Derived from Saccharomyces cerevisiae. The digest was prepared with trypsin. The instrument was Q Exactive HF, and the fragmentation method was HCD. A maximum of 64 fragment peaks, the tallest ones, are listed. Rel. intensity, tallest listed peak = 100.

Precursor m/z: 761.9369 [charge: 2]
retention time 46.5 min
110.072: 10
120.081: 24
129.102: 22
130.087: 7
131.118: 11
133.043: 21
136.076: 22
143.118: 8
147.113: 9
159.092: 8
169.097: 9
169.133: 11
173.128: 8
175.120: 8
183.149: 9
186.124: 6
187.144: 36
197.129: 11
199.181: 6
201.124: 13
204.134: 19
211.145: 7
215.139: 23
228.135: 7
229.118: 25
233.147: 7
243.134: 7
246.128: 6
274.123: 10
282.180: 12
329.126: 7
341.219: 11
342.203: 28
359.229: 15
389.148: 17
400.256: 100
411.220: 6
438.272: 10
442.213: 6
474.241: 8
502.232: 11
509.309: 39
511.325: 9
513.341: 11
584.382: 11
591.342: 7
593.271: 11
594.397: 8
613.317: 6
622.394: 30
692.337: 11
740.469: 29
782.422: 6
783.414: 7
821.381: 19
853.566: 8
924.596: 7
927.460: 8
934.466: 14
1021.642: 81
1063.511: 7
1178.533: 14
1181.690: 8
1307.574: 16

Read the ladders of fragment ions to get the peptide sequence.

Precursor m/z = 761.9369, charge = 2+, neutral mass = 1521.859 Da.

Reading from the C-terminal end, the y series starts at water plus a proton (19.018):
y1 147.113: +128.095 = K
y2 204.134: +57.021 = G
y4 400.256: +196.122 = a gap that fits P + V (order open)
y5 513.341: +113.085 = L/I
y6 584.382: +71.041 = A
y? 740.469: +156.087 = a gap that fits R, or G + V (order open)
y? 853.566: +113.097 = L/I
y? 924.596: +71.030 = A
y? 1021.642: +97.046 = P
y? 1181.690: +160.048 = C(+57.02)
Delta mass, final y ion to intact peptide (MH+): 341.18 = an unread stretch

b series read N-terminus first; origin at a proton (1.007):
b2 229.118: +228.111 = a gap that fits D + L/I, or E + V, or M + P (order open)
b3 342.203: +113.085 = L/I
b4 502.232: +160.029 = C(+57.02)
b? 783.414: +281.182 = an unread stretch

Partial sequence: (228.111 Da)LC(+57.02)PAL(156.087 Da)AL(196.122 Da)GK. L is written for L/I.

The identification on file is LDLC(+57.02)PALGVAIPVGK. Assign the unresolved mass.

LD weighs 228.111, for the gap of 228.111.
GV weighs 156.090, for the gap of 156.087.
PV weighs 196.121, for the gap of 196.122.
The peptide's calculated mass is 1521.859 Da.

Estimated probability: 99%
Fragment ions: {"y1-H2O": 129.102, "y1-NH3": 130.087, "Imm-C(cam)": 133.043, "y1": 147.113, "internal PA": 169.097, "internal PV-CO": 169.133, "internal IP-CO": 183.149, "y2-H2O": 186.124, "internal PV": 197.129, "a2": 201.124, "y2": 204.134, "internal IP": 211.145, "internal GVA": 228.135, "b2": 229.118, "internal LC(+57.02)-CO": 246.128, "internal LC(+57.02)": 274.123, "internal PAL": 282.180, "internal C(+57.02)PA": 329.126, "internal ALGV": 341.219, "b3": 342.203, "internal DLC(+57.02)": 389.148, "y4": 400.256, "internal PALGV": 438.272, "internal LC(+57.02)PA": 442.213, "a4": 474.241, "b4": 502.232, "internal PALGVA": 509.309, "y11++": 511.325, "y5": 513.341, "y6": 584.382, "y12++": 591.342, "y8": 740.469, "b7": 783.414, "y9": 853.566, "y10": 924.596, "y11": 1021.642, "y12": 1181.690}